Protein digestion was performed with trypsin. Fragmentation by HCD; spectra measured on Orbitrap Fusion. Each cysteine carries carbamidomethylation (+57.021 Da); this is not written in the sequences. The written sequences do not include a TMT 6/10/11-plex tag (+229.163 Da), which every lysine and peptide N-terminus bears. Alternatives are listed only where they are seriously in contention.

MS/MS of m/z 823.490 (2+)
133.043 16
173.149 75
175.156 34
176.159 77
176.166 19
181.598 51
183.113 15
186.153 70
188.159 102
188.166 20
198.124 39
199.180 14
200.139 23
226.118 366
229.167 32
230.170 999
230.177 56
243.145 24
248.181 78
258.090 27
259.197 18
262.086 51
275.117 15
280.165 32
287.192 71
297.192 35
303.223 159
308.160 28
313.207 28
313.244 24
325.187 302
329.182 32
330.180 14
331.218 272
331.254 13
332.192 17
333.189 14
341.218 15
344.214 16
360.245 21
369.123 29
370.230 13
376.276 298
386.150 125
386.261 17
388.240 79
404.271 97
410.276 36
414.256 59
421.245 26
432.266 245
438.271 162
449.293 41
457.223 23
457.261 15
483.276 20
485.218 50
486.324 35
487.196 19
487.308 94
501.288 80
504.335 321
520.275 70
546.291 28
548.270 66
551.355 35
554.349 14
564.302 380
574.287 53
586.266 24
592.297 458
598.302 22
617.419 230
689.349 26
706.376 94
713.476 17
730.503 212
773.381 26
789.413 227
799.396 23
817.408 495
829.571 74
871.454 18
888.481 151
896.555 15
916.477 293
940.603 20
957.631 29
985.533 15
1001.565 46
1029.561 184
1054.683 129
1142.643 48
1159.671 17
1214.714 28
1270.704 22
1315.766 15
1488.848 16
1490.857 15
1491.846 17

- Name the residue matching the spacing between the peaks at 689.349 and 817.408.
  Spacing 128.059 -> glutamine (Q), residue mass 128.059.

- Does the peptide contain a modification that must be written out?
  No modifications to list.

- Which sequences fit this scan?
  {"TTCPQVLIQK": "99%"}

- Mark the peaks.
  Imm-C(cam) at 133.04, int. PQ-CO at 198.12, int. PQ at 226.12, intact tag at 230.17, int. CP at 258.09, int. TC at 262.09, a1 at 303.22, int. PQV at 325.19, b1 at 331.22, int. QVL at 341.22, y1 at 376.28, int. CPQ at 386.15, a2 at 404.27, b2-H2O at 414.26, b2 at 432.27, int. PQVL at 438.27, int. CPQV at 485.22, y2-H2O at 486.32, int. TCPQ at 487.20, y2-NH3 at 487.31, y2 at 504.34, int. PQVLI at 551.36, a3 at 564.30, b3-H2O at 574.29, b3 at 592.30, y3 at 617.42, b4 at 689.35, y4-NH3 at 713.48, y4 at 730.50, a5 at 789.41, b5-H2O at 799.40, b5 at 817.41, y5 at 829.57, a6 at 888.48, b6 at 916.48, y6-NH3 at 940.60, y6 at 957.63, a7 at 1001.57, b7 at 1029.56, y7 at 1054.68, b8 at 1142.64, y8 at 1214.71, b9 at 1270.70, y9 at 1315.77

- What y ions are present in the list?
  y1, y2, y3, y4, y5, y6, y7, y8 and y9.